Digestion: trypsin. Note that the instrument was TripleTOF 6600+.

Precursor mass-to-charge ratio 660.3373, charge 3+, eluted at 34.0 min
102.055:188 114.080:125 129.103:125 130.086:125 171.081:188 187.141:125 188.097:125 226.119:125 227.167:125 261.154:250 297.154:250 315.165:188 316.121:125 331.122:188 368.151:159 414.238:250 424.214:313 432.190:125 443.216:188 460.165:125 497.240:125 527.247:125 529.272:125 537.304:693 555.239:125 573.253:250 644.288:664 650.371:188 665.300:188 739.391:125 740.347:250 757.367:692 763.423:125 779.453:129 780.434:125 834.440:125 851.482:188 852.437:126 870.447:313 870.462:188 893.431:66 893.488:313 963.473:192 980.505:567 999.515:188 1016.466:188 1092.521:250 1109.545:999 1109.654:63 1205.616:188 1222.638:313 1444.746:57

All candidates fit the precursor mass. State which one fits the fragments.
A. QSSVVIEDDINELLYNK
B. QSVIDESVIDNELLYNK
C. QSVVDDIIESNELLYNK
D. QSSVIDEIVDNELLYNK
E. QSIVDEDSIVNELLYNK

C, namely QSVVDDIIESNELLYNK. The b and y ion matches total 4 for A, 5 for B, 14 for C, 4 for D and 4 for E.

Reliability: very strong
Ions assigned:
102.055	E immonium
129.103	y1-H2O
130.086	y1-NH3
261.154	y2
297.154	b3-H2O
315.165	b3
414.238	b4
424.214	y3
443.216	internal VDDI
460.165	internal ESNE
529.272	b5
537.304	y4
644.288	b6
740.347	b7-NH3
757.367	b7
852.437	b8-H2O
870.462	b8
893.488	y7
963.473	y8-NH3
980.505	y8
999.515	b9
1092.521	y9-NH3
1109.545	y9
1205.616	y10-NH3
1222.638	y10